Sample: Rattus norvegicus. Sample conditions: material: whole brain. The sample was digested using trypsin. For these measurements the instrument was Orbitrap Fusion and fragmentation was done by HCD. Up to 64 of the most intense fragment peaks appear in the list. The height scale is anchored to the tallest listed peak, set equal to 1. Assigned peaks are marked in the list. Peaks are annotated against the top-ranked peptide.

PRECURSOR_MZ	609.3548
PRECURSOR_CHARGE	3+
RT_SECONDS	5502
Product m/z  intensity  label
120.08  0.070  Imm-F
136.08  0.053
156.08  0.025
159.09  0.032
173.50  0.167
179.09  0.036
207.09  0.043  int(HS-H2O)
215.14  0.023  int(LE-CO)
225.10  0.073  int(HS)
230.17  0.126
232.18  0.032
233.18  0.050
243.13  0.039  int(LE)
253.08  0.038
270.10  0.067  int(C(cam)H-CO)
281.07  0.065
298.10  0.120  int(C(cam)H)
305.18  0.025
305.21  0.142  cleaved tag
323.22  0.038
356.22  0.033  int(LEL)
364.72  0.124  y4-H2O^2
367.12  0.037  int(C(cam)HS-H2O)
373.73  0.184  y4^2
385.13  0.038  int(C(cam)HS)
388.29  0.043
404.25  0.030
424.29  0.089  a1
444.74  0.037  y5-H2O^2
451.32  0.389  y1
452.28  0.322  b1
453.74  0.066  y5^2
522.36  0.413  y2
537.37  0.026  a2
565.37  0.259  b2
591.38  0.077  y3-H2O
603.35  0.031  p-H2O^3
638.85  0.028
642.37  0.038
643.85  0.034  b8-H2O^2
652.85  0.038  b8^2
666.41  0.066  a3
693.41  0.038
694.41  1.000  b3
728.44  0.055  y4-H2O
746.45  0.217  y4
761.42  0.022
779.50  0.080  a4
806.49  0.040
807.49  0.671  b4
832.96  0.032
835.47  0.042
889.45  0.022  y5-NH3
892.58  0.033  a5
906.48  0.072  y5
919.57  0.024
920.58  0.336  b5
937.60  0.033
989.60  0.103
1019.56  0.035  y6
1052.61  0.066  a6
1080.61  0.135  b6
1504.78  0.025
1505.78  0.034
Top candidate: (tmtpro)-FLELLC(cam)HSAK(tmtpro)
Certainty: near certain
PTMs: a TMTpro tag on the N-terminus, carbamidomethylation on C6 and a TMTpro tag on K10
Calculated monoisotopic mass: 1825.0417 Da
Explained intensity: 82%
Bond coverage: 8 of 9
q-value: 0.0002
Protein match: Podocalyxin (Podxl, Q9WTQ2)
Taxon: Rattus norvegicus
Neutral mass: 1825.043 Da